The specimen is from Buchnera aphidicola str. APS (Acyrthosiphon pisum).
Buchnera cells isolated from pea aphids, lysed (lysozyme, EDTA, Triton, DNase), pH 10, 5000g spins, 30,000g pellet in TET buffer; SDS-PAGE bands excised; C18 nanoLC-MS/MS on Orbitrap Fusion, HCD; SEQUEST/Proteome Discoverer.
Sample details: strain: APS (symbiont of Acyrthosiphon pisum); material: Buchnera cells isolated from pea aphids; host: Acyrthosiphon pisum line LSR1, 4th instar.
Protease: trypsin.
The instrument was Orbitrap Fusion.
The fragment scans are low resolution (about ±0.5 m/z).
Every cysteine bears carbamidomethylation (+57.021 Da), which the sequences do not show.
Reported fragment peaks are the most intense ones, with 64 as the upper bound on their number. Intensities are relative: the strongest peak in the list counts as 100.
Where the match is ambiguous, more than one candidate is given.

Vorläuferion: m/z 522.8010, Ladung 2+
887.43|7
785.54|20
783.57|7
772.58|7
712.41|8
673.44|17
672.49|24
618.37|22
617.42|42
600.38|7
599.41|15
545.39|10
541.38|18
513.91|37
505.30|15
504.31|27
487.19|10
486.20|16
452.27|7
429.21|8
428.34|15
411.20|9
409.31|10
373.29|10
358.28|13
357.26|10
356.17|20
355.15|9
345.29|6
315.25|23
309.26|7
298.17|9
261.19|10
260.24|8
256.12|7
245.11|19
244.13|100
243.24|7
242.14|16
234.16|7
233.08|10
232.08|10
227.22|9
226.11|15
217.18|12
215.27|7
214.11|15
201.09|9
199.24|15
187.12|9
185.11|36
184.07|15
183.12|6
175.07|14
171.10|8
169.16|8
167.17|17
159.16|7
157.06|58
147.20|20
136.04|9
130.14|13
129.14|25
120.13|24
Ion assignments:
m/z 244.13: y2
m/z 617.42: b5
m/z 513.91: parent-H2O++
m/z 504.31: b4
m/z 129.14: y1-H2O
m/z 672.49: y6
m/z 315.25: y3
m/z 618.37: b5 13C
m/z 356.17: b3-NH3
m/z 785.54: y7
m/z 147.20: y1
m/z 541.38: y5
m/z 486.20: b4-H2O
m/z 242.14: b2-H2O
m/z 428.34: y4
m/z 226.11: y2-H2O
m/z 599.41: b5-H2O
m/z 232.08: a2
m/z 373.29: b3
m/z 355.15: b3-H2O
m/z 712.41: b6-H2O
m/z 260.24: b2
m/z 783.57: b7-H2O
m/z 345.29: a3
Putative peptide: QMIMILAPK 0.99
Modified residues: none
Elemental formula: C47H85N11O11S2
Bond coverage: 7 of 8
Protein match: Translation initiation factor IF-3 (infC, P57226)
Neutral mass: 1043.587 Da